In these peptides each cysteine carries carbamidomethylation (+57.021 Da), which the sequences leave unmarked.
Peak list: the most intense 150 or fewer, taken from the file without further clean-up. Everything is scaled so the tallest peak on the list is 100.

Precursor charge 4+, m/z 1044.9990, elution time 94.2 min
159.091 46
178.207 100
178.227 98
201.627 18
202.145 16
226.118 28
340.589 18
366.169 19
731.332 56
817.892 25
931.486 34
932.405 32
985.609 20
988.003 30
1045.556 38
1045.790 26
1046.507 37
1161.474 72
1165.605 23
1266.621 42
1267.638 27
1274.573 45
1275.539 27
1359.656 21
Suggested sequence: FLK[+114.0429]GMGYSTHAAQQILLSNPQMWWLNDSNPETDNR
Probability: 0.60
Lower-ranked matches: other (prob. 0.40)
Observed mass: 4175.967 Da
Explained peaks: 1161.474 is y10, 731.332 is y6, 159.091 is immonium W, 932.405 is y8, 817.892 is b14^2, 366.169 is y6^2

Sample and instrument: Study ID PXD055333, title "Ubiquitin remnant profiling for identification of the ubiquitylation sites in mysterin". This one is from Homo sapiens. The sample: strain: HEK293T; material: cells; genotype: mysterin RING finger mutant (H4014N) overexpression; extract: K-ε-GG ubiquitin remnant peptide enrichment. Peptides were generated by digestion with trypsin. The instrument was Orbitrap Fusion Lumos, and the fragmentation method was HCD.